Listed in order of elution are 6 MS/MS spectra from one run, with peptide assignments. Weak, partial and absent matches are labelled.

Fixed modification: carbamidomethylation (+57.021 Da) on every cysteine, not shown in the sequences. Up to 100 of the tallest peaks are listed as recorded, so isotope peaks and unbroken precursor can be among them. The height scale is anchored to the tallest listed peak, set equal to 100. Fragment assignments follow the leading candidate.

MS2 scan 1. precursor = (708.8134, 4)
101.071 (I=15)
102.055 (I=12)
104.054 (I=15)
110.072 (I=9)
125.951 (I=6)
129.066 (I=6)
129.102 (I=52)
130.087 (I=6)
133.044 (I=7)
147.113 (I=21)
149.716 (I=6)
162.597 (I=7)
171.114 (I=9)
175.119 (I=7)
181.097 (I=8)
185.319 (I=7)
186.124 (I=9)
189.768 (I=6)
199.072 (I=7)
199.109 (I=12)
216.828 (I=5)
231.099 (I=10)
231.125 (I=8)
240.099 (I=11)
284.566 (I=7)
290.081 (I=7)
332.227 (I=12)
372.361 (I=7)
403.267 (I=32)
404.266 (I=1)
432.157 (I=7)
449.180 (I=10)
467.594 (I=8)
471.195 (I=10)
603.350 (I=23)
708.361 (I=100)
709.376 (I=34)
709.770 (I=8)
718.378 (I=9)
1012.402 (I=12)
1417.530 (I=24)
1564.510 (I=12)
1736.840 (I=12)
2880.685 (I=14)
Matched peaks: 147.113: y1+ +K; 332.227: y3+ +GK; 403.267: y4+ +A; 603.350: y6+ +AE; 718.378: y7+ +D; 471.195: b7++; 1012.402: b8+ +A; 129.102: y1-H2O+; 130.087: y1-NH3+; 432.157: QN(+0.98)GM internal; 101.071: Imm-Q; 102.055: Imm-E; 104.054: Imm-M; 110.072: Imm-H; 133.044: Imm-C(cam); 404.266: y4+ M+1
Ranked matches:
  KHEQECEAQPTEQN(+0.98)GMNTDAEAGKK picked at isotope +1 (confidence 75%)
  KHEQECEAQPTEQNGMN(+0.98)TDAEAGKK picked at isotope +1 (confidence 10%)

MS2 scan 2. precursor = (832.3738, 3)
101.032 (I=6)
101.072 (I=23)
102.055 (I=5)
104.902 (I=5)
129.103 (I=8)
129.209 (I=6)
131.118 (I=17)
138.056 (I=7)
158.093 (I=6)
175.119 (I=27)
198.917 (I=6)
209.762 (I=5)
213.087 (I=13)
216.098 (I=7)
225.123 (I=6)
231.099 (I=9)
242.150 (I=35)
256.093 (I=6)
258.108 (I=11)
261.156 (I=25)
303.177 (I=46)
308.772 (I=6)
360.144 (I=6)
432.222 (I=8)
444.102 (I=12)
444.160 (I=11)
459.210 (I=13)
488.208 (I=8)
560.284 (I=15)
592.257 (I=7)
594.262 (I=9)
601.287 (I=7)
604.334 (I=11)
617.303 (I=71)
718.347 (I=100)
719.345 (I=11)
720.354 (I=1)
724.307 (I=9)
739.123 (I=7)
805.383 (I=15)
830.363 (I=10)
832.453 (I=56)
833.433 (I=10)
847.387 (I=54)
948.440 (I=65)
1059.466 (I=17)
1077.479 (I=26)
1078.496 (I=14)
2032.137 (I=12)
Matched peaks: 175.119: y1+ +R; 303.177: y2+ +Q; 432.222: y3+ +E; 560.284: y5+ +GA; 617.303: y6+ +G; 718.347: y7+ +T; 847.387: y8+ +E; 948.440: y9+ +T; 1077.479: y10+ +E; 242.150: b2+ +LQ; 601.287: b6+; 158.093: y1-NH3+; 830.363: y8-NH3+; 1059.466: y10-H2O+; 594.262: y11-H2O++; 225.123: b2-NH3+; 213.087: ET-H2O internal; 216.098: SQ internal; 231.099: ET internal; 258.108: QE internal; 101.072: Imm-Q; 102.055: Imm-E; 719.345: y7+ M+1; 720.354: y7+ M+2
Ranked matches:
  LQNSGTAQEN(+0.98)GTSQETETGGAEQR picked at isotope +1 (confidence 80%)

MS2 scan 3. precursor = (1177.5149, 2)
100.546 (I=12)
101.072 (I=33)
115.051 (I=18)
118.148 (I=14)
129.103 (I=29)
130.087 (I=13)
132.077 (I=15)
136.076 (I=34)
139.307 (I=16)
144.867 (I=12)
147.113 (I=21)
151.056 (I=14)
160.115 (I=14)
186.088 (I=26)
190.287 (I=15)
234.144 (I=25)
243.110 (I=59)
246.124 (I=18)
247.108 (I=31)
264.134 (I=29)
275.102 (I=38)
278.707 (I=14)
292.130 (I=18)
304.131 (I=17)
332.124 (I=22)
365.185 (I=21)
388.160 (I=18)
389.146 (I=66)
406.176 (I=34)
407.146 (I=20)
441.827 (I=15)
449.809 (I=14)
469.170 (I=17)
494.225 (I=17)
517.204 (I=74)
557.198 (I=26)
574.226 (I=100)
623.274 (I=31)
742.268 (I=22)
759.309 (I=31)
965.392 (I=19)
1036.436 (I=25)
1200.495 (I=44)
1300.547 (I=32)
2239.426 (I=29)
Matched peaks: 147.113: y1+ +K; 234.144: y2+ +S; 365.185: y3+ +M; 494.225: y4+ +E; 623.274: y5+ +E; 292.130: b2+ +QY; 406.176: b4+ +GG; 129.103: y1-H2O+; 130.087: y1-NH3+; 275.102: b2-NH3+; 332.124: b3-NH3+; 388.160: b4-H2O+; 389.146: b4-NH3+; 517.204: b5-NH3+; 574.226: b6-NH3+; 759.309: b8-H2O+; 101.072: a1+; 264.134: a2+; 115.051: GG internal; 186.088: GQ internal; 243.110: GGQ internal; 407.146: M(+15.99)CV internal; 136.076: Imm-Y
Ranked matches:
  QYGGQGADVLTYAM(+15.99)CVEEMSK picked at isotope +1 (confidence 90%)
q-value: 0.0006

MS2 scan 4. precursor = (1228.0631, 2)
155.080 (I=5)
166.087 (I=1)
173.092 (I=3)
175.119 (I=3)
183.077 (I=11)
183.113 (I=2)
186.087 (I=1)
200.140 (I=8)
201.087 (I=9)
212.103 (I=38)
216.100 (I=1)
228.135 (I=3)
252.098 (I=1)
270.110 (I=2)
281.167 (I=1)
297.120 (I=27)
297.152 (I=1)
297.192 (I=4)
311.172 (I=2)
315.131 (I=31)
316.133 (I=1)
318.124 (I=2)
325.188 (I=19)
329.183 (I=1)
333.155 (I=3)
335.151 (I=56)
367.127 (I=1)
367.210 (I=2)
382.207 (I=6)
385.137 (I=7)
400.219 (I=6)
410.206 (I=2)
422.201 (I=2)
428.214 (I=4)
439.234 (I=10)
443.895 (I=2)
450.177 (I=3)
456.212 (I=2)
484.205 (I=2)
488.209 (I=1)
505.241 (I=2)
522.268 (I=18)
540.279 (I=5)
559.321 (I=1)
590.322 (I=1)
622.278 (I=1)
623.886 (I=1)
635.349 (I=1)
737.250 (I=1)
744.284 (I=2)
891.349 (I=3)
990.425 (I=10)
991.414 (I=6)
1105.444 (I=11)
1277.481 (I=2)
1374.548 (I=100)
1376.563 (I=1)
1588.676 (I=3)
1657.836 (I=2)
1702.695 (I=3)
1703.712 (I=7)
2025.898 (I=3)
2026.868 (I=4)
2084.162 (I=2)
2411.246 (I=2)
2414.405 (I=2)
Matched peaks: 175.119: y1+ +R; 335.151: y2+ +C; 450.177: y3+ +D; 744.284: y5+ +YM; 891.349: y6+ +F; 990.425: y7+ +V; 1105.444: y8+ +D; 1277.481: y10+ +GD; 1374.548: y11+ +P; 1588.676: y13+ +TI; 201.087: b2+ +EA; 315.131: b3+ +N; 428.214: b4+ +I; 318.124: y2-NH3+; 183.077: b2-H2O+; 297.120: b3-H2O+; 410.206: b4-H2O+; 622.278: b6-NH3+; 173.092: a2+; 400.219: a4+; 186.087: AN internal; 200.140: NI-CO internal; 212.103: PN internal; 216.100: NT internal; 228.135: NI internal; 270.110: PGD internal; 311.172: INT-H2O internal; 325.188: NIP internal; 329.183: INT internal; 385.137: PGDD internal; 439.234: NIPN internal; 484.205: PGDDV internal; 540.279: PNINT internal; 316.133: b3+ M+1
Ranked matches:
  EANIPNINTIPGDDVFYMDCR picked at isotope +1 (confidence 95%)
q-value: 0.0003

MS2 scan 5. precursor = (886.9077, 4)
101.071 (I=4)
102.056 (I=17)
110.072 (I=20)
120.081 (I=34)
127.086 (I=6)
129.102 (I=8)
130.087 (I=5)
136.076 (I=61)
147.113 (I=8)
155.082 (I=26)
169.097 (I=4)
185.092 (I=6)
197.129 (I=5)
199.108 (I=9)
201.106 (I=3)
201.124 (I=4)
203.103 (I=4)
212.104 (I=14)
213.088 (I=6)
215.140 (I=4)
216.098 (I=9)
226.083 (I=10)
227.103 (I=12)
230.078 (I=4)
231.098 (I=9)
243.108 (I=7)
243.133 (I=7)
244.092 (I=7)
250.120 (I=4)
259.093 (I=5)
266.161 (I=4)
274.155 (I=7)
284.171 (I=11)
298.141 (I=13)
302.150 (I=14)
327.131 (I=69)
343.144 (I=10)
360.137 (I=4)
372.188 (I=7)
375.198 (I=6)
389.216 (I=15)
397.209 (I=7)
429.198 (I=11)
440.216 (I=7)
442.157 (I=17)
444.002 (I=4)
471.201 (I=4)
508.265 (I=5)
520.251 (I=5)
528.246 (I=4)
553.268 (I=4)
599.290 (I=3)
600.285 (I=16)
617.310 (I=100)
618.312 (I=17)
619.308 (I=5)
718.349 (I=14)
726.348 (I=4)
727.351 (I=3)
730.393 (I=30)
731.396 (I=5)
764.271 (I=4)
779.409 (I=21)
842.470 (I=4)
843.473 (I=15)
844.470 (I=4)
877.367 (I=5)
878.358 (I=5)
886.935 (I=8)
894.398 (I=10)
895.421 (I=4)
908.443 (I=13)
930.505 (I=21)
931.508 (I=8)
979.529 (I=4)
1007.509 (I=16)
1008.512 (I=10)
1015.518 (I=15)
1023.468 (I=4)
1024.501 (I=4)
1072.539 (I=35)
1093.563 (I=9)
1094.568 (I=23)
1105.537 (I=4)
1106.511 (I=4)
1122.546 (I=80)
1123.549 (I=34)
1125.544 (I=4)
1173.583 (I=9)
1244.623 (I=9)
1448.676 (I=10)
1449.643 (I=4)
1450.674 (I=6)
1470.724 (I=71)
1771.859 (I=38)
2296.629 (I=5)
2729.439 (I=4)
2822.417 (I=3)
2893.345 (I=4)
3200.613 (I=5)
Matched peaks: 147.113: y1+ +K; 284.171: y2+ +H; 718.349: y6+; 1015.518: y9+ +PSL; 508.265: y9++; 1072.539: y10+ +G; 1173.583: y11+ +T; 1244.623: y12+ +A; 1470.724: y14+ +PE; 1771.859: y17+ +PGF; 216.098: b2+ +NT; 129.102: y1-H2O+; 130.087: y1-NH3+; 266.161: y2-H2O+; 764.271: b7-NH3+; 243.108: GGQ internal; 298.141: PEA internal; 302.150: PGF internal; 360.137: TEE internal; 528.246: PGFPE internal; 101.071: Imm-Q; 102.056: Imm-E; 110.072: Imm-H; 120.081: Imm-F; 136.076: Imm-Y
Ranked matches:
  NTGGQCYITEEIENYPGFPEATGPSLSEAFHK picked at isotope +1 (confidence 60%)
  NTGGQ(+0.98)CYITEEIENYPGFPEATGPSLSEAFHK (confidence 15%)
  NTGGQCYITEEIEN(+0.98)YPGFPEATGPSLSEAFHK (confidence 5%)
Deamidation and a 13C precursor both add about 1 Da.

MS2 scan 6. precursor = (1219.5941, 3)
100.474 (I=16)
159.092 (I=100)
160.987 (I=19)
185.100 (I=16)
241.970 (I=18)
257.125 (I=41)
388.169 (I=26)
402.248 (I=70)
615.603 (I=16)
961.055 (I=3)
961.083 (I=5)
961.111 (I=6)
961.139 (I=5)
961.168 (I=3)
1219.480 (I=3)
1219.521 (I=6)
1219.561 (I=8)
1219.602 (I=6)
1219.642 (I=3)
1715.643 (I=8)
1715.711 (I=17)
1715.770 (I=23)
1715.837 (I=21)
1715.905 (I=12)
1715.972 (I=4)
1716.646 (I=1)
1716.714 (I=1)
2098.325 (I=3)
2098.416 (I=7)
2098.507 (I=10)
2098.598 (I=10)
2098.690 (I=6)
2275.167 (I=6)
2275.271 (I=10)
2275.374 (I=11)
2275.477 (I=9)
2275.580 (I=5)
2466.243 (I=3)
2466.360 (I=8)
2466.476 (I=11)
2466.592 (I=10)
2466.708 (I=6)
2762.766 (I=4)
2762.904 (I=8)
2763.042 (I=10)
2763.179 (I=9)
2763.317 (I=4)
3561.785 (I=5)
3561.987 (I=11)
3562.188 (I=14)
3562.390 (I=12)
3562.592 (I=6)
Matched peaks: none
Ranked matches: no reliable match

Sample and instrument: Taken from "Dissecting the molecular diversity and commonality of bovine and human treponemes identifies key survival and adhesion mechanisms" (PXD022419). Conditions of this sample: material: cell pellet. Digestion was done with trypsin. For these measurements the instrument was Q Exactive.